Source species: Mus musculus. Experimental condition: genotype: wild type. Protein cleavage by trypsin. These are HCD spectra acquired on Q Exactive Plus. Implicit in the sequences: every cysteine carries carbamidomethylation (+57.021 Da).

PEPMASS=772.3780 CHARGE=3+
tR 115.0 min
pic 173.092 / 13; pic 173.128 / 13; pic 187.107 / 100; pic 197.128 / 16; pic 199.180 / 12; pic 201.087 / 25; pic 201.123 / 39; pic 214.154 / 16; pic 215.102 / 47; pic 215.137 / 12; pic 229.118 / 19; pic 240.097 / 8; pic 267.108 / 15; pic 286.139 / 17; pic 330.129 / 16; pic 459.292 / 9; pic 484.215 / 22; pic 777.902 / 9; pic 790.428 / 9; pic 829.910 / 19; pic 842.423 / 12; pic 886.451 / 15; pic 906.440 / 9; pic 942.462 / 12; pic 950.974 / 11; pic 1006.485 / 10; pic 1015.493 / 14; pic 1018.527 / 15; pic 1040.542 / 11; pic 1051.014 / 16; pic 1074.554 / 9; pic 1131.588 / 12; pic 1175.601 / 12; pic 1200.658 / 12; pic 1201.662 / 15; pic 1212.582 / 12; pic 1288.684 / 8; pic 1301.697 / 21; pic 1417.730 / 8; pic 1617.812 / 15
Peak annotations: 187.107 = a2; 197.128 = int. IT-H2O; 201.087 = y2-NH3; 201.123 = int. ID-CO; 215.102 = b2; 215.137 = int. IT; 229.118 = int. ID; 267.108 = int. HE; 286.139 = b3; 330.129 = y3-NH3; 484.215 = y4; 829.910 = y14 2+; 886.451 = y15 2+; 942.462 = y16-NH3 2+; 950.974 = y16 2+; 1006.485 = y17-H2O 2+; 1015.493 = y17 2+; 1051.014 = y18 2+
Assignment: DVAEEITNYRPTIDTLHEQA
P(correct): 0.90
Mods: none; Calculated monoisotopic mass: 2314.1077 Da; Precursor mass error: +1.9 ppm; Matched intensity: 62%; Measured neutral mass: 2314.112 Da; Specificity: one end was not made by the enzyme